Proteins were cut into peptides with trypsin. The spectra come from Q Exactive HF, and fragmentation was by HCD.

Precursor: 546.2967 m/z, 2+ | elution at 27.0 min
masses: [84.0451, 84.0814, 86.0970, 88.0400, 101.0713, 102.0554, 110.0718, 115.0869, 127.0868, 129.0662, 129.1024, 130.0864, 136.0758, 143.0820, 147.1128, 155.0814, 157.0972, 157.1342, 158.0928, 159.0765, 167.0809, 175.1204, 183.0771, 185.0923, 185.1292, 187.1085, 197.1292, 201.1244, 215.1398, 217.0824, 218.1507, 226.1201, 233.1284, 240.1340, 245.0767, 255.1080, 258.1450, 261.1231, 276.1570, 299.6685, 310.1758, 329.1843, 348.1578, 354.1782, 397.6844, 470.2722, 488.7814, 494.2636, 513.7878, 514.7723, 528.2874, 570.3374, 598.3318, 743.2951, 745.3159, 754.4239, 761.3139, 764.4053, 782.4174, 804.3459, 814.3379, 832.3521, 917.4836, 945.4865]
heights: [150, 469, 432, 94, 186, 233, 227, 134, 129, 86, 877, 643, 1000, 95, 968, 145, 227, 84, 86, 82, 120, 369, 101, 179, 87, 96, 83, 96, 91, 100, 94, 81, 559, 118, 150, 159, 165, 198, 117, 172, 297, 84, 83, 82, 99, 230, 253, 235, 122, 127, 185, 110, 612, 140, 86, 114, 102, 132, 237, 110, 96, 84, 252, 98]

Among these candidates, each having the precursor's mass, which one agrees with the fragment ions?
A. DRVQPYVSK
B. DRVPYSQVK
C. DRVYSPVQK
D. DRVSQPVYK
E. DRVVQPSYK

E, namely DRVVQPSYK.

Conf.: 0.98
Ion assignments: Y immonium 136.08, y1 147.11, y1-H2O 129.10, y1-NH3 130.09, b5 598.33, K-NH3 immonium 84.08, y2 310.18, y8 2+ 488.78, a8 917.48, b7 782.42, y4 494.26, b4 470.27, Q immonium 101.07, b5 2+ 299.67, b2-NH3 255.11, Q-NH3 immonium 84.05, b7-H2O 764.41, a7 754.42, a5 570.34, b8 945.49, a1 88.04, internal-PSY 348.16, b3-NH3 354.18